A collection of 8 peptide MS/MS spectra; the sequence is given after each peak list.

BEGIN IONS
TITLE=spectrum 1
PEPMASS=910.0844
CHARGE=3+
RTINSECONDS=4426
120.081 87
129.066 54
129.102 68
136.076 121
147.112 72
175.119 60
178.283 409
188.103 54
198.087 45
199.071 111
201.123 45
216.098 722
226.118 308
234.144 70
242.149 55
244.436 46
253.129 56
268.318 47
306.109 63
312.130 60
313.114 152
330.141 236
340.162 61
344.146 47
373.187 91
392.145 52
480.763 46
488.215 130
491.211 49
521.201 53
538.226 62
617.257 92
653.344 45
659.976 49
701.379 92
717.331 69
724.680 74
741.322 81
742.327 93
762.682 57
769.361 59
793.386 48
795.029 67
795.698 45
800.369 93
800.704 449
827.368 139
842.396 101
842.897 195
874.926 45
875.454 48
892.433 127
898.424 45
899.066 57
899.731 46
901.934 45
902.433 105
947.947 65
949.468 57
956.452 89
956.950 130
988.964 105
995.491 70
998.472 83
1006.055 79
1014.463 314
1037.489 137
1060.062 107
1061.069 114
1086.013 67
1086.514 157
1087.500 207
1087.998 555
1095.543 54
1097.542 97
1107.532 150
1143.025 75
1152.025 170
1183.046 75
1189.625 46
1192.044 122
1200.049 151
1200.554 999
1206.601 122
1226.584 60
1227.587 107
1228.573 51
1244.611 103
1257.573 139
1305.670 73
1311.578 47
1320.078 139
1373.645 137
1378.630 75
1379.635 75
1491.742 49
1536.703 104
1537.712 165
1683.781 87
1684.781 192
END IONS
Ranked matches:
- TNNPQFDEVFYFEVTRPC[Carbamidomethyl]SYSK, confident, 99%
Modifications: carbamidomethylation on C18
Formula: C123H174N30O39S
Monoisotopic mass: 2727.2275 Da
Ion assignments:
120.081: imm. F
129.102: y(1)-H2O
136.076: imm. Y
147.112: y(1)
188.103: a(2)
198.087: b(2)-H2O
199.071: b(2)-NH3
216.098: b(2)
234.144: y(2)
312.130: b(3)-H2O
313.114: b(3)-NH3
330.141: b(3)
340.162: NPQ internal
344.146: DEV internal
373.187: PQF internal
392.145: FDE internal
488.215: PQFD internal
491.211: FDEV internal
538.226: b(5)-NH3
617.257: PQFDE internal
741.322: y(6)
800.369: y(19)³⁺
842.396: y(13)²⁺
842.897: y(13)²⁺ isotope
947.947: y(15)-NH3²⁺
956.452: y(15)²⁺
956.950: y(15)²⁺ isotope
998.472: y(8)
1087.500: y(17)²⁺
1097.542: y(9)
1143.025: y(18)-NH3²⁺
1200.049: y(19)²⁺
1226.584: y(10)
1373.645: y(11)
1536.703: y(12)
1537.712: y(12) isotope
1683.781: y(13)

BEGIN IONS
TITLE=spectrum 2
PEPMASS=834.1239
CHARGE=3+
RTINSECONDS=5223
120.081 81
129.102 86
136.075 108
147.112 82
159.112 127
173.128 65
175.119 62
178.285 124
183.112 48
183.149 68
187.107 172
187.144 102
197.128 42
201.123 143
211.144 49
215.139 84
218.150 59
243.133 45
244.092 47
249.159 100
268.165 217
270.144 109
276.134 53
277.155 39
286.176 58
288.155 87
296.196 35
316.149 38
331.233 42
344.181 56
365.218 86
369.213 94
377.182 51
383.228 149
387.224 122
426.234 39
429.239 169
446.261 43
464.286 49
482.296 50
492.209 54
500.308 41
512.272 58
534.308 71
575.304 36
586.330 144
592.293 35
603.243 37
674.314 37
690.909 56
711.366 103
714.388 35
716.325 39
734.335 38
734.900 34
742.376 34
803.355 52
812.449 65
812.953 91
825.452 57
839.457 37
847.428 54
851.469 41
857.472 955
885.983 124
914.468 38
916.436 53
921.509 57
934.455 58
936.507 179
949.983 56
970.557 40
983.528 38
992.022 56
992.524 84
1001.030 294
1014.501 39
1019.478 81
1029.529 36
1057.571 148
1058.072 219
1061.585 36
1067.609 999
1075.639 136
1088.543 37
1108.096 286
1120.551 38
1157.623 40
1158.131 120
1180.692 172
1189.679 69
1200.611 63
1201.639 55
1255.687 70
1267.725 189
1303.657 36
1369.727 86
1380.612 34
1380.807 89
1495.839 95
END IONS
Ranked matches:
- VSVTLETFQDLSLPIPGKEDLAK, confident, 99%
Modifications: none
Formula: C113H186N26O37
Monoisotopic mass: 2499.3472 Da
Ion assignments:
120.081: imm. F
129.102: y(1)-H2O
147.112: y(1)
159.112: a(2)
183.149: LP-CO internal
187.107: b(2)
187.144: TL-CO internal
197.128: TL-H2O internal
201.123: y(2)-NH3
211.144: LP internal
215.139: TL internal
218.150: y(2)
243.133: LE internal
244.092: QD internal
268.165: b(3)-H2O
276.134: FQ internal
286.176: b(3)
288.155: y(5)²⁺
316.149: DLS internal
331.233: y(3)
344.181: TLE internal
365.218: PIPG internal
369.213: b(4)-H2O
377.182: TFQ internal
387.224: b(4)
429.239: y(8)²⁺
446.261: y(4)
482.296: b(5)-H2O
492.209: TFQD internal
500.308: b(5)
534.308: y(10)²⁺
575.304: y(5)
690.909: y(13)²⁺
812.449: y(15)²⁺
812.953: y(15)²⁺ isotope
839.457: y(8)-H2O
857.472: y(8)
885.983: y(16)²⁺
936.507: y(17)²⁺
970.557: y(9)
992.022: y(18)-H2O²⁺
992.524: y(18)-NH3²⁺
1001.030: y(18)²⁺
1057.571: y(19)²⁺
1058.072: y(19)²⁺ isotope
1067.609: y(10)
1108.096: y(20)²⁺
1120.551: b(10)
1157.623: y(21)²⁺
1180.692: y(11)
1267.725: y(12)
1380.807: y(13)
1495.839: y(14)

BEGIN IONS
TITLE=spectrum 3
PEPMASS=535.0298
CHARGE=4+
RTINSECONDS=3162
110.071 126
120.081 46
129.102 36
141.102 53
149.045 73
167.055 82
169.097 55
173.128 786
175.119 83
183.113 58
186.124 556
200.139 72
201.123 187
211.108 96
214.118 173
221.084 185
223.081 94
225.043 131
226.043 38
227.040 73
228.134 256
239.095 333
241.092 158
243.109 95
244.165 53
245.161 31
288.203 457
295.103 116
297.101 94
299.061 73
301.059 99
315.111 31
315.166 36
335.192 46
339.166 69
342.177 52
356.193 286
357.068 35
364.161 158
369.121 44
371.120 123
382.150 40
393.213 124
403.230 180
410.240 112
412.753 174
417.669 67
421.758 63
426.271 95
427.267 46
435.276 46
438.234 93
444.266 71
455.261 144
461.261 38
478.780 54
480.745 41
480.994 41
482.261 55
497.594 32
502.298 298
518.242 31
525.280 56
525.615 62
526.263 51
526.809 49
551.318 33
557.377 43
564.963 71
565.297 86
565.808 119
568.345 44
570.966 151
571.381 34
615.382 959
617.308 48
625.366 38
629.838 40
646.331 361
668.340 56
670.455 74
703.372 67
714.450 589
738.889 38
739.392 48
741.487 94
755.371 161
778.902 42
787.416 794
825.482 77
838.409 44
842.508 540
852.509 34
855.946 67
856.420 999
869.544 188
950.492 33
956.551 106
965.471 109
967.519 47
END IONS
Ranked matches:
- SLPEHPAFQNEMGIAALRR, confident, 99%
Modifications: none
Formula: C93H149N29O27S
Monoisotopic mass: 2136.0898 Da
Ion assignments:
110.071: imm. H
120.081: imm. F
173.128: a(2)
175.119: y(1)
183.113: b(2)-H2O
201.123: b(2)
364.161: PEH internal
444.266: y(8)²⁺
525.280: y(14)³⁺
525.615: y(14)³⁺ isotope
565.808: y(10)²⁺
570.966: y(15)³⁺
629.838: y(11)²⁺
646.331: y(17)³⁺
703.372: y(12)²⁺
738.889: y(13)²⁺
739.392: y(13)²⁺ isotope
778.902: y(14)-NH3²⁺
787.416: y(14)²⁺
855.946: y(15)²⁺

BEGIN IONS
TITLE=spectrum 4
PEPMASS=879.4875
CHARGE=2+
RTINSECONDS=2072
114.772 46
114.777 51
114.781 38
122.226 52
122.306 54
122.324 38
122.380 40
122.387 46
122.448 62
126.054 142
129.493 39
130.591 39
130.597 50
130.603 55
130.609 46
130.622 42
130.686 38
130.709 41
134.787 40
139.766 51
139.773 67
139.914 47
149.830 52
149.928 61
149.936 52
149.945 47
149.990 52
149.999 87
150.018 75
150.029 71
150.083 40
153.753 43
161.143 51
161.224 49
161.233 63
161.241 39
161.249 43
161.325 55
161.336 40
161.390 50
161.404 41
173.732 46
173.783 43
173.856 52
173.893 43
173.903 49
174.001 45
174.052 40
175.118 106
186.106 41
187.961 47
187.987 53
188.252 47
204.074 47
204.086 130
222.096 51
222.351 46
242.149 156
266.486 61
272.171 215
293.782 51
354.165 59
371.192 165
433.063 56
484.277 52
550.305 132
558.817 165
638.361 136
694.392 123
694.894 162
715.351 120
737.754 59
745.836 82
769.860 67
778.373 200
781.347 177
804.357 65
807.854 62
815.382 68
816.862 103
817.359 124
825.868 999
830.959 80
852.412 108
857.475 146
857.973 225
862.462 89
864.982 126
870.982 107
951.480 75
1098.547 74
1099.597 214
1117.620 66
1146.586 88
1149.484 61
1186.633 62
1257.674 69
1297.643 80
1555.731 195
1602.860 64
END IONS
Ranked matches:
- LQELASPPAGRPTPAPR, fairly confident, 90%
Modifications: none
Formula: C77H128N24O23
Monoisotopic mass: 1756.9584 Da
Ion assignments:
175.118: y(1)
242.149: b(2)
272.171: y(2)
354.165: b(3)-NH3
371.192: b(3)
484.277: b(4)
550.305: y(11)-NH3²⁺
558.817: y(11)²⁺
638.361: y(6)
694.392: y(14)²⁺
694.894: y(14)²⁺ isotope
1099.597: y(11)-NH3
1186.633: y(12)-NH3
1257.674: y(13)-NH3

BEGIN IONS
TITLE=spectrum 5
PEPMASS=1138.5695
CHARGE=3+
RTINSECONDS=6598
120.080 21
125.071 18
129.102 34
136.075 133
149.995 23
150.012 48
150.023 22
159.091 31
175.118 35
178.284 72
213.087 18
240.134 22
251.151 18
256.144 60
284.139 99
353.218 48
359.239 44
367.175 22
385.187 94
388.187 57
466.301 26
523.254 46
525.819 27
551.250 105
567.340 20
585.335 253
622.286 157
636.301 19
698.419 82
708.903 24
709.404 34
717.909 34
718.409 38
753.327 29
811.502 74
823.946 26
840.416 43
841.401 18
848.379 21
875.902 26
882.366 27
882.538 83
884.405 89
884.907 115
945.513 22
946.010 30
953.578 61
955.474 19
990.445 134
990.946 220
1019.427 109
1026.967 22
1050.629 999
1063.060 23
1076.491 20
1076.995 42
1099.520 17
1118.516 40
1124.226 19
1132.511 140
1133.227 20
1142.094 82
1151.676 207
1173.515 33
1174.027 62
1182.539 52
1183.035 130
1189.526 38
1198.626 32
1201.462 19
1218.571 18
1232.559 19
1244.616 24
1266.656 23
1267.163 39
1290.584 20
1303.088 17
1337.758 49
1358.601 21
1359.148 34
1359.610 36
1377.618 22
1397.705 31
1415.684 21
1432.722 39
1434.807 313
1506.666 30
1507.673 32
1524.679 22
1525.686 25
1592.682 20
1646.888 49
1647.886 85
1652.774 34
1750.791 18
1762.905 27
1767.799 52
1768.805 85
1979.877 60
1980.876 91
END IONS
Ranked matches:
- [Gln->pyro-Glu]-QLYYAMEHLGTSFKDPDPWTPAALIPEALR, confident, 99%
Modifications: cyclisation to pyroglutamate on the N-terminus
Formula: C159H233N37O45S
Monoisotopic mass: 3412.6802 Da
Ion assignments:
120.080: imm. F
136.075: imm. Y
159.091: imm. W
175.118: y(1)
213.087: DP internal
240.134: PAA internal
251.151: HL internal
256.144: PW-CO internal
284.139: PW internal
353.218: PAAL internal
359.239: y(3)
367.175: PWT-H2O internal
385.187: PWT internal
388.187: b(3)
466.301: PAALI internal
523.254: a(4)
525.819: y(10)²⁺
551.250: b(4)
567.340: y(11)-H2O²⁺
585.335: y(5)
622.286: b(5)
698.419: y(6)
708.903: y(13)-H2O²⁺
709.404: y(13)-H2O²⁺ isotope
717.909: y(13)²⁺
718.409: y(13)²⁺ isotope
753.327: b(6)
811.502: y(7)
823.946: y(15)²⁺
882.366: b(7)
882.538: y(8)
884.405: b(15)²⁺
884.907: b(15)²⁺ isotope
945.513: y(17)²⁺
946.010: y(17)²⁺ isotope
953.578: y(9)
990.445: b(17)²⁺
990.946: b(17)²⁺ isotope
1019.427: b(8)
1050.629: y(10)
1132.511: b(9)
1151.676: y(11)
1174.027: b(20)-NH3²⁺
1182.539: b(20)²⁺
1183.035: b(20)²⁺ isotope
1189.526: b(10)
1266.656: y(23)²⁺
1267.163: y(23)²⁺ isotope
1290.584: b(11)
1337.758: y(12)
1359.610: b(12)-H2O
1377.618: b(12)
1434.807: y(13)
1506.666: b(13)-H2O
1507.673: b(13)-H2O isotope
1524.679: b(13)
1525.686: b(13) isotope
1646.888: y(15)
1647.886: y(15) isotope
1652.774: b(14)
1750.791: b(15)-NH3
1767.799: b(15)
1768.805: b(15) isotope
1979.877: b(17)
1980.876: b(17) isotope

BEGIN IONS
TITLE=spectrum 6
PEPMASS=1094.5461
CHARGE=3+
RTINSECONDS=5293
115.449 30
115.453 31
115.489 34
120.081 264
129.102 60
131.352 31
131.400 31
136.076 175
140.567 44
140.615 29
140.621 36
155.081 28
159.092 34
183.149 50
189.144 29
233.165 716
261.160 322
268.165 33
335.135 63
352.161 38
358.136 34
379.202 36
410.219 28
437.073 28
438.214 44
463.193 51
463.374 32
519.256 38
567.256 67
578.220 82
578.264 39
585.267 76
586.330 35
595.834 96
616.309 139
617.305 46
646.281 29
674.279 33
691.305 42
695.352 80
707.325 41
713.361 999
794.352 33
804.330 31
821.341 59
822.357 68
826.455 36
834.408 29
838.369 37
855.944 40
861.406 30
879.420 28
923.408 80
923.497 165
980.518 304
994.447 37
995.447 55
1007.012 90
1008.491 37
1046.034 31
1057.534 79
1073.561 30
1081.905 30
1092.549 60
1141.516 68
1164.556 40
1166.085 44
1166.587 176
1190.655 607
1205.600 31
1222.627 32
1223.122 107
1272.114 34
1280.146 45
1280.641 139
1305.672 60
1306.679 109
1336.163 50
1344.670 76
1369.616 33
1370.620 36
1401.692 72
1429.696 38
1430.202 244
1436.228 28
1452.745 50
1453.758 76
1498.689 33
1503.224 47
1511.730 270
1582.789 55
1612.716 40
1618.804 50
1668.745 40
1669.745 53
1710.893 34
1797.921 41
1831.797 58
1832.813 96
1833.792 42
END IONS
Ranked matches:
- FIYGNQDLFATSQSKEFDPLGPLPPGWEK, confident, 99%
Modifications: none
Formula: C154H221N35O45
Monoisotopic mass: 3280.6081 Da
Ion assignments:
120.081: imm. F
129.102: y(1)-H2O
136.076: imm. Y
155.081: GP internal
159.092: imm. W
233.165: a(2)
261.160: b(2)
268.165: PLG internal
335.135: YGN internal
358.136: NQD internal
438.214: PPGW internal
463.193: YGNQ internal
519.256: y(4)
567.256: PPGWE internal
578.264: b(5)-NH3
595.834: y(11)²⁺
616.309: y(5)
695.352: y(6)-H2O
713.361: y(6)
821.341: b(7)-NH3
838.369: b(7)
923.497: y(8)
980.518: y(9)
1092.549: y(20)²⁺
1166.085: y(21)²⁺
1190.655: y(11)
1222.627: y(22)²⁺
1280.146: y(23)²⁺
1305.672: y(12)
1401.692: b(26)-H2O²⁺
1429.696: y(26)²⁺
1452.745: y(13)
1453.758: y(13) isotope

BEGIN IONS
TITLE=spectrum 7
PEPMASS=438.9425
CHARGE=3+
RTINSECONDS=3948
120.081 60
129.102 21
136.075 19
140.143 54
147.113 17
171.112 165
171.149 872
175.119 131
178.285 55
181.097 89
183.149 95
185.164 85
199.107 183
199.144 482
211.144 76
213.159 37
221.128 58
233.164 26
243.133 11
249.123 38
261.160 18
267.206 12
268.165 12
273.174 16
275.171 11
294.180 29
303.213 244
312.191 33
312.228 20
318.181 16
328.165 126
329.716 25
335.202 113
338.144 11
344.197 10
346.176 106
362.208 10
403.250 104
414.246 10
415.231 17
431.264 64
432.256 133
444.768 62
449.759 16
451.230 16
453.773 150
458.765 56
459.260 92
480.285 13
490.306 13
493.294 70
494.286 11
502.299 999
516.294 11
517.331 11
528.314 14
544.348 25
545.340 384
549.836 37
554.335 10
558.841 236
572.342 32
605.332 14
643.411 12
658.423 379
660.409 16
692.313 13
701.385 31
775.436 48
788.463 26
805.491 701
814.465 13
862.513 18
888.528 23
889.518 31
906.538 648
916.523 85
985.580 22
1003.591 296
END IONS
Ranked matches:
- VVLPTFILEKR, confident, 99%
Modifications: none
Formula: C63H107N15O15
Monoisotopic mass: 1313.8071 Da
Ion assignments:
120.081: imm. F
171.112: PT-CO internal
171.149: a(2)
175.119: y(1)
181.097: PT-H2O internal
183.149: LP-CO internal
185.164: VL-CO internal
199.107: PT internal
199.144: b(2)
211.144: LP internal
213.159: VL internal
221.128: TF-CO internal
233.164: FI-CO internal
243.133: LE internal
249.123: TF internal
261.160: FI internal
273.174: y(4)²⁺
294.180: LPT-H2O internal
303.213: y(2)
312.191: LPT internal
312.228: b(3)
328.165: PTF-H2O internal
329.716: y(5)²⁺
335.202: y(8)³⁺
344.197: TFI-H2O internal
346.176: PTF internal
362.208: TFI internal
403.250: y(6)²⁺
414.246: y(3)-H2O
415.231: y(3)-NH3
432.256: y(3)
444.768: y(7)-H2O²⁺
453.773: y(7)²⁺
459.260: LPTF internal
493.294: y(8)-H2O²⁺
502.299: y(8)²⁺
528.314: y(4)-NH3
545.340: y(4)
549.836: y(9)-H2O²⁺
558.841: y(9)²⁺
572.342: PTFIL internal
658.423: y(5)
701.385: PTFILE internal
788.463: y(6)-NH3
805.491: y(6)
888.528: y(7)-H2O
889.518: y(7)-NH3
906.538: y(7)
985.580: y(8)-H2O
1003.591: y(8)

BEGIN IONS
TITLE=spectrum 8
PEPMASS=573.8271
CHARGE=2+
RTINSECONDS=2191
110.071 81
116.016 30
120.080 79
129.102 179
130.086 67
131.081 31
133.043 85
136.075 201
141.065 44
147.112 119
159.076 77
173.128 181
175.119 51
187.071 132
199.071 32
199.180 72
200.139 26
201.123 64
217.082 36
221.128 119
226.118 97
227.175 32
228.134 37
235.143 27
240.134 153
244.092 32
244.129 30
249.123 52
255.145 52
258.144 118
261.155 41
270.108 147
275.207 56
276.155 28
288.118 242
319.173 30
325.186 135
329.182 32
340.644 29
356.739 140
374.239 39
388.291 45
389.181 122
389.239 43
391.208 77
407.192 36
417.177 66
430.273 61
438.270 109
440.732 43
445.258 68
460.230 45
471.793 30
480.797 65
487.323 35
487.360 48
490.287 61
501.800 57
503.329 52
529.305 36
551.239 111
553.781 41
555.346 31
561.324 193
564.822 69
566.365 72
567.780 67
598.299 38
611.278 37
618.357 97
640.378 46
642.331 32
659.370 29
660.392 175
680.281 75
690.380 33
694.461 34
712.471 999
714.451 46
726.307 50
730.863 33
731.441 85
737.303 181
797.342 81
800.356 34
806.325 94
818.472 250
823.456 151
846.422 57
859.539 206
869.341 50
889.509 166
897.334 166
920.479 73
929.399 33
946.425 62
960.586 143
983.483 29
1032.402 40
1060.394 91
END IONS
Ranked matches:
- ADTFPQVLKK, confident, 99%
Modifications: none
Formula: C53H87N13O15
Monoisotopic mass: 1145.6445 Da
Ion assignments:
120.080: imm. F
129.102: y(1)-H2O
130.086: y(1)-NH3
147.112: y(1)
159.076: a(2)
187.071: b(2)
270.108: b(3)-H2O
275.207: y(2)
288.118: b(3)
325.186: PQV internal
356.739: y(6)²⁺
388.291: y(3)
417.177: b(4)-H2O
430.273: y(7)²⁺
438.270: PQVL internal
471.793: y(8)-H2O²⁺
480.797: y(8)²⁺
487.360: y(4)
529.305: y(9)-H2O²⁺
564.822: p-H2O²⁺
566.365: PQVLK internal
712.471: y(6)
859.539: y(7)
960.586: y(8)

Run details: The biological source of the sample is Homo sapiens. The study asks how the lysosomal protein TMEM55B coordinates cellular responses to oxidative stress. GFP-tagged TMEM55B (wild type or the PPXY-motif mutant P66A) was immunoprecipitated from U2OS cells treated with or without sodium arsenite, and the interactors and ubiquitination sites of TMEM55B were identified by mass spectrometry. Recorded for this sample: strain: U2OS; material: cells; genotype: overexpression of TMEM55B-GFP; extract: GFP immunoprecipitation, gel bands. The protein sample was treated with trypsin for digestion. Measured on Orbitrap Fusion Lumos (HCD).